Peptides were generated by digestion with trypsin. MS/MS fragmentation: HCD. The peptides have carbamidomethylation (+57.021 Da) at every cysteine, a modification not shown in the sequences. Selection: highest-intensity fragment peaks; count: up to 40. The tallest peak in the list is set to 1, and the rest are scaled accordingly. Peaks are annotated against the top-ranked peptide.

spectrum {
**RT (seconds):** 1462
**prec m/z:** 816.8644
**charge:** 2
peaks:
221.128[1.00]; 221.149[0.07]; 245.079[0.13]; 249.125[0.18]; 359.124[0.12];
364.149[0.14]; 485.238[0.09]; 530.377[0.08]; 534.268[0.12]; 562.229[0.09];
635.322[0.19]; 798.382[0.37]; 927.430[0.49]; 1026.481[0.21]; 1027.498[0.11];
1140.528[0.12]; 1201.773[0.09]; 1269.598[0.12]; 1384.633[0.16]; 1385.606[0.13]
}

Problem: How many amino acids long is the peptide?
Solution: The peptide has 13 residues.

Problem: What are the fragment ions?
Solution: y(4) = 534.268, y(5) +T = 635.322, y(6) +Y = 798.382, y(7) +E = 927.430, y(8) +V = 1026.481, y(9) +N = 1140.528, y(10) +E = 1269.598, b(2) +TF = 249.125, b(3) +D = 364.149, a(2) = 221.128, int(DE) = 245.079

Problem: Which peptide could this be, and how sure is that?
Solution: TFDENVEYTCNIK, 99%

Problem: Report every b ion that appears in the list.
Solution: b2 and b3.

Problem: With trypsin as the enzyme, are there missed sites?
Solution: Count: 0.

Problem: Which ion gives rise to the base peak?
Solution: Identity of m/z 221.128: a(2) - the first 2 residues (TF), charge 1+, minus CO.

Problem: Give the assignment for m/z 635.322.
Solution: The ion observed at m/z 635.322 is y(5). It represents the last 5 residues (TCNIK), charge 1+.